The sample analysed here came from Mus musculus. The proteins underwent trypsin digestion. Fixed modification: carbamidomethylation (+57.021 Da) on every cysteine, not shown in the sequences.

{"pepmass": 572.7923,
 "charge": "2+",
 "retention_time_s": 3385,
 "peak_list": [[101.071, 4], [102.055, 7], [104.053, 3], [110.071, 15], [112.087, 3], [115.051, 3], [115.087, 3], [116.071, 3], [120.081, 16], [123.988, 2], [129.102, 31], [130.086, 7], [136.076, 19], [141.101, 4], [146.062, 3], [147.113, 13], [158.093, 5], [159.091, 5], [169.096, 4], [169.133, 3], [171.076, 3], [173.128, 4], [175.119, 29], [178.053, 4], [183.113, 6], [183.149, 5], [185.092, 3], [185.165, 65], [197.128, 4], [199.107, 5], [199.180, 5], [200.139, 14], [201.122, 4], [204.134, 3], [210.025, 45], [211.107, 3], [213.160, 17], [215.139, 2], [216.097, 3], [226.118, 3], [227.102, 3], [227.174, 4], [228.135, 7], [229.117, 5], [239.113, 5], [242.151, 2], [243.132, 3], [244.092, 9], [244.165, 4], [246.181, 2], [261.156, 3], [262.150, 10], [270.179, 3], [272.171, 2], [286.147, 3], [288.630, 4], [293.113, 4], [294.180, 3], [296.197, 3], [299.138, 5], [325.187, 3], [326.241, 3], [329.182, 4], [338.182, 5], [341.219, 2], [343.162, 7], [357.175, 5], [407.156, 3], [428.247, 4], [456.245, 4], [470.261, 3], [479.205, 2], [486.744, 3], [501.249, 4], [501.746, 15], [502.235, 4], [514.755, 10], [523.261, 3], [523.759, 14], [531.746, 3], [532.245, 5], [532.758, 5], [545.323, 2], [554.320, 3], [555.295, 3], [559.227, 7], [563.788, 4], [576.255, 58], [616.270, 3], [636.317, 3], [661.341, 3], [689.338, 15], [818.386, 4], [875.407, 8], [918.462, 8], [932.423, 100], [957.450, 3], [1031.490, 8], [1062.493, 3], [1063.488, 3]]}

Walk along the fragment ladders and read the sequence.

Precursor at m/z 572.7923 and 2+, hence neutral mass 1143.570 Da.

Starting from water plus a proton (19.018), the y series reads from the C-terminus:
y1 175.119: +156.101 = R
y 479.205: +304.086 = a stretch of undetermined residues
y 576.255: +97.050 = P
y 689.338: +113.083 = L/I
y 818.386: +129.048 = E
y 875.407: +57.021 = G
y 932.423: +57.016 = G
y 1031.490: +99.067 = V
MH+ minus the last y ion: 113.09 = L/I

Reading the b ions from the N-terminus, with a proton (1.007) as the start:
b2 213.160: +212.153 = a mass that would fit L/I + V
b3 270.179: +57.019 = G
b 456.245: +186.066 = a mass that would fit W, or A + D, or E + G

The steps fix LVGGELP(304.086 Da)R, where a mass stands for residues that they leave open. Each L may be isoleucine.

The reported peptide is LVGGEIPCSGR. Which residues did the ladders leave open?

C[Carbamidomethyl]SG accounts for the 304.086 gap (calc. 304.084).
Peptide mass: 1143.571 Da (calculated).

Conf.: 0.99
Peak identities: 102.055 (immonium E), 112.087 (immonium R-NH3), 115.051 (int GG), 158.093 (y1-NH3), 175.119 (y1), 185.165 (a2), 213.160 (b2), 215.139 (int EI-CO), 243.132 (int EI), 244.092 (int GGE), 270.179 (b3), 288.630 (y5++), 343.162 (int VGGE), 357.175 (int GGEI), 428.247 (a5), 456.245 (b5), 479.205 (y4), 559.227 (y5-NH3), 563.788 (p-H2O++), 576.255 (y5), 689.338 (y6), 818.386 (y7), 875.407 (y8), 932.423 (y9), 1031.490 (y10)